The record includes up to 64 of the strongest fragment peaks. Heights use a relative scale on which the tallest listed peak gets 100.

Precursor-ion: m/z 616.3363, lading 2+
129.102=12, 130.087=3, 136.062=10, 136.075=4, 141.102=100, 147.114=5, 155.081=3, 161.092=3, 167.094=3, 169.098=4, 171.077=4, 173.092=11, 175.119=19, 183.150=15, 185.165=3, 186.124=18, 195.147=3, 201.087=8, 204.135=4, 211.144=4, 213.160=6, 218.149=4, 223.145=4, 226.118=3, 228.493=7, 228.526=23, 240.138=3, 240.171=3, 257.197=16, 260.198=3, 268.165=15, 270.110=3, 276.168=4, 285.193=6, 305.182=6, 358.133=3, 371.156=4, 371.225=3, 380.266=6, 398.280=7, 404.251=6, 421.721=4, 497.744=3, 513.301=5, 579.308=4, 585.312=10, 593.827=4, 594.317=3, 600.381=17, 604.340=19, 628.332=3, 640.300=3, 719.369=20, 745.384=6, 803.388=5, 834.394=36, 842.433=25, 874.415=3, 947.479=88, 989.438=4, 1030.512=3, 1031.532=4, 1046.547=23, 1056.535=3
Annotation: 175.119 y(1) | 257.197 a(2) | 268.165 b(2)-NH3 | 276.168 y(2) | 285.193 b(2) | 380.266 b(3)-H2O | 398.280 b(3) | 513.301 b(4) | 604.340 y(5) | 628.332 b(5) | 719.369 y(6) | 834.394 y(7) | 947.479 y(8) | 1046.547 y(9)
Best match: K[+57.0215]VIDDTNITR (confidence 60%); else [+57.0215]-KVIDDTNITR (confidence 30%)
The site of the modification is ambiguous.
Source protein: Keratin, type I cytoskeletal 18 (KRT18, P05783) | Protein positions: 187-196 | Taxon: Homo sapiens

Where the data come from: This one is from Homo sapiens. Sample conditions: strain: A549; material: cells. The digest was prepared with trypsin. Peptides were fragmented with HCD and the spectra were recorded on Orbitrap Exploris 480.